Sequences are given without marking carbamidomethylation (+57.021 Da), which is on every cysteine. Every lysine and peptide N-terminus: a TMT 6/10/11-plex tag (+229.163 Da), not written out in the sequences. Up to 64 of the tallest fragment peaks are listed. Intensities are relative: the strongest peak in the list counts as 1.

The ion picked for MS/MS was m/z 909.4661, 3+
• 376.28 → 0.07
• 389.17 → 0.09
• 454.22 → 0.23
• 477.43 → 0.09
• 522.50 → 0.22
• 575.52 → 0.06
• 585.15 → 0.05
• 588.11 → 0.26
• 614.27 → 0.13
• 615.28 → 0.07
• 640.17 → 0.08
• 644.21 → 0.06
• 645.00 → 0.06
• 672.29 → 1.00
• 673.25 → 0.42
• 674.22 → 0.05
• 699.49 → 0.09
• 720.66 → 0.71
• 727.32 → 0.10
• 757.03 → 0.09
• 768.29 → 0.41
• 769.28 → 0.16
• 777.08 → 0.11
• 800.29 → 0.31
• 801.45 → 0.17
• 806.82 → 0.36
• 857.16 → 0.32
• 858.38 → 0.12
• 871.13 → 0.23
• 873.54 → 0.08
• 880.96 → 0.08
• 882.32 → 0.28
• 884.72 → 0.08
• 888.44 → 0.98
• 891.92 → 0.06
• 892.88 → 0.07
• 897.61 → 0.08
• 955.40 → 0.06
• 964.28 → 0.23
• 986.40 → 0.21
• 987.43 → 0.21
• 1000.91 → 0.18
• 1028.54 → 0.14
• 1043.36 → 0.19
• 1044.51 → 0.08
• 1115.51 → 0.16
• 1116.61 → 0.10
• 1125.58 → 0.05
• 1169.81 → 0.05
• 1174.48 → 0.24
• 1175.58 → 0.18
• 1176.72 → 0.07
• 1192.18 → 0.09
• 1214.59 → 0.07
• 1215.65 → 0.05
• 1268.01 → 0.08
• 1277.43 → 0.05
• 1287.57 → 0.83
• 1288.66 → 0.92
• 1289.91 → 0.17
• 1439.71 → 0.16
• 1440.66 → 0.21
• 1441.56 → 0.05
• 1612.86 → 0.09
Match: LGDQDVWMLPQVEWQPGETLR, probability 0.99
Modified residues: only the fixed ones
Formula: C120[13C]4H189N30[15N]O36S
Theoretical neutral mass: 2725.3737 Da
Source protein: Large ribosomal subunit protein mL46 (Mrpl46, Q9EQI8)
Residues: 163-183
Taxon: Mus musculus
Assigned peaks: 389.17 is y3 | 644.21 is b9++ | 672.29 is y6 | 673.25 is y6 isotope | 720.66 is y12++ | 757.03 is b11++ | 777.08 is y13++ | 800.29 is y7 | 801.45 is y7 isotope | 806.82 is b12++ | 871.13 is b13++ | 964.28 is b14++ | 986.40 is y8 | 1043.36 is b7 | 1044.51 is b7 isotope | 1115.51 is y9 | 1116.61 is y9 isotope | 1174.48 is b8 | 1175.58 is b8 isotope | 1214.59 is y10 | 1215.65 is y10 isotope | 1268.01 is b20-H2O++ or b20-NH3++ | 1287.57 is b9 | 1439.71 is y12

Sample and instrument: The sample derives from Mus musculus. Experimental condition: material: liver; strain: Collaborative Cross inbred strains (mixed); mixed: 10 Collaborative Cross mice of both sexes plus pooled reference channel. The protein sample was treated with trypsin for digestion. Acquisition details: instrument Orbitrap Fusion Lumos, fragmentation CID. Expect fragment mass errors of up to 0.5 m/z.